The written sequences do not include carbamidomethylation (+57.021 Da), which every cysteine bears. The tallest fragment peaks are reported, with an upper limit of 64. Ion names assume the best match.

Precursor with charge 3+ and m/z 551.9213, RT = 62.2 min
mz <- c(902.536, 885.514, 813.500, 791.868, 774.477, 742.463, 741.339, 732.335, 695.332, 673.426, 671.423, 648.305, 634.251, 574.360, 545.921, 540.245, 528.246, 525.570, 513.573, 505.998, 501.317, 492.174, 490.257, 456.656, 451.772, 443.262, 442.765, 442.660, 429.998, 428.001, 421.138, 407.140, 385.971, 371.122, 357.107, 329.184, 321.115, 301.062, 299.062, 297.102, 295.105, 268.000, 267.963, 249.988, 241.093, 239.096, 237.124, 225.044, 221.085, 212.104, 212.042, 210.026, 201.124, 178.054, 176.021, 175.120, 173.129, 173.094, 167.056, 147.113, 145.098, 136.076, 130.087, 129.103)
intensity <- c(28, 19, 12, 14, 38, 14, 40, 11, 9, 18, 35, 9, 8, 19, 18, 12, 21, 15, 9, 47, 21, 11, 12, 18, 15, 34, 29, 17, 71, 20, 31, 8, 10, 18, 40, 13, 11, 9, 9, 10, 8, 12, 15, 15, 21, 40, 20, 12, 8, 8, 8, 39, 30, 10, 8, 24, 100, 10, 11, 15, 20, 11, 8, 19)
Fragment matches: 175.120 y1, 237.124 a2, 545.921 prec-18^3, 136.076 immonium Y, 695.332 y12^2
Leading candidate: TYYIDHANSDEAVR
Conf.: tentative
Measured neutral mass: 1652.742 Da
Another precursor seems to contribute: SIQTVADKIK (2+, m/z 551.83): 147.113 y1, 201.124 b2, 329.184 b3, 673.426 y6, 774.477 y7, 902.536 y8

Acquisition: The sample was digested using trypsin. Measured on Q Exactive.